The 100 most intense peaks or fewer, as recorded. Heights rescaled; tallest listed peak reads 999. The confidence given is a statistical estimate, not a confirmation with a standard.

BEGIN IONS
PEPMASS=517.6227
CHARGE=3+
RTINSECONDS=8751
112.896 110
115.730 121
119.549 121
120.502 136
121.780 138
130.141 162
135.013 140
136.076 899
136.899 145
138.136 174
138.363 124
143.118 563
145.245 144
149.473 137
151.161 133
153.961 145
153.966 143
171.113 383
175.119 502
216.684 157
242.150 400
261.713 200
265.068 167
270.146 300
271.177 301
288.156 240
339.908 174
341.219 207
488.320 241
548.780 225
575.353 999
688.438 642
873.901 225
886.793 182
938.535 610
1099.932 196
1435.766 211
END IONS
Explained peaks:
130.141 → tag reporter
136.076 → Y immonium
143.118 → a2
171.113 → b2
175.119 → y1
242.150 → b3
270.146 → internal LSS-H2O
271.177 → y2-NH3
288.156 → internal LSS
341.219 → b4
488.320 → y4
575.353 → y5
688.438 → y6
938.535 → y8
Call: VAAVGSQSYLSSILR
Confidence: 99%
Mods: none; Precursor mass error: -0.1 ppm; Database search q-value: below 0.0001; Species: Mus musculus; Order not fixed by the main ion series: V1-A2, G5-Q7, S8-Y9, S12-L14

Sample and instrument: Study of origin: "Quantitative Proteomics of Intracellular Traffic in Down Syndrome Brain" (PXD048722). The specimen is from Mus musculus. Experimental condition: strain: Ts65Dn x B6C3F1 offspring; material: cerebral cortex synaptic fraction; extract: Triton-insoluble synaptic fraction. Proteins were subjected to digestion with trypsin. Acquisition was done on Orbitrap Fusion.